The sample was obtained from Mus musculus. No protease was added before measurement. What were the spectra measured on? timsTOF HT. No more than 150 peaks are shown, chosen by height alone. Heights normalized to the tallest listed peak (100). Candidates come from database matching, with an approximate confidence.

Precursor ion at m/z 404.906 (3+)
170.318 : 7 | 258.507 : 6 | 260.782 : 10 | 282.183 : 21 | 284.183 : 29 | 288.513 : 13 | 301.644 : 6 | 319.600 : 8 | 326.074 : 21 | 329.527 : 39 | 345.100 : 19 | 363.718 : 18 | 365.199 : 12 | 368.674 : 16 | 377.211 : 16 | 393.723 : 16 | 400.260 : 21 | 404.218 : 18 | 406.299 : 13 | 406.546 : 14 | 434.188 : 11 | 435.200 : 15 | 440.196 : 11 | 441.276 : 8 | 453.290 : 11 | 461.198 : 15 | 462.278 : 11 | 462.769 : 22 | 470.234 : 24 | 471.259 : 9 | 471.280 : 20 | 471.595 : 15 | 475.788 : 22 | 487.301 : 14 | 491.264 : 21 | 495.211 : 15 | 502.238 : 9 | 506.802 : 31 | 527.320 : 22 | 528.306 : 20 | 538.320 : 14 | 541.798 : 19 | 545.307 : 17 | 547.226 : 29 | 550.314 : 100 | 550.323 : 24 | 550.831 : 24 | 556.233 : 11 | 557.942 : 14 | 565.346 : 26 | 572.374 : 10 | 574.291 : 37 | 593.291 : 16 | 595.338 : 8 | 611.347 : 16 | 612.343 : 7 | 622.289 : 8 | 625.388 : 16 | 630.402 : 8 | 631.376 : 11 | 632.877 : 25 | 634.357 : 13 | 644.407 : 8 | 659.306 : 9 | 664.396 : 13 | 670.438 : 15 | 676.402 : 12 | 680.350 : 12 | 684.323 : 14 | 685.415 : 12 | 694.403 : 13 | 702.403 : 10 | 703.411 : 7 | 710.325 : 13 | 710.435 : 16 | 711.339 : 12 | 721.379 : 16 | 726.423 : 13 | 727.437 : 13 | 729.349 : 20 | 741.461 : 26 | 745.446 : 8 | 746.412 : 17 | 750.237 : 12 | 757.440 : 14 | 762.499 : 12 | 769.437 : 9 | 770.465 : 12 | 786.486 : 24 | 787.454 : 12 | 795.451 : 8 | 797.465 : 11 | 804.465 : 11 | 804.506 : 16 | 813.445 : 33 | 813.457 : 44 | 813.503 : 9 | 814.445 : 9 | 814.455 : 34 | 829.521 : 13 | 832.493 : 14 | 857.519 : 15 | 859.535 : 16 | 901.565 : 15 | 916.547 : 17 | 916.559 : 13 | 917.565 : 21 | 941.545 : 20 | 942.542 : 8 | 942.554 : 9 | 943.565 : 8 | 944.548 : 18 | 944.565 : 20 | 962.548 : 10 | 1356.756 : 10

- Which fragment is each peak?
  363.718 (y6 2+), 400.260 (b4), 462.278 (y8-H2O 2+), 462.769 (y8-NH3 2+), 471.280 (y8 2+), 506.802 (y9 2+), 541.798 (y10-NH3 2+), 550.314 (y10 2+), 595.338 (y5-H2O), 726.423 (y6), 795.451 (y7-H2O), 813.457 (y7), 814.455 (y7 M+1), 916.559 (a9), 941.545 (y8), 942.542 (y8 M+1), 942.554 (y8 M+1), 943.565 (y8 M+2), 944.548 (b9)

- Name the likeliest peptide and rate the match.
  - LSAKSIRSTLH (0.99)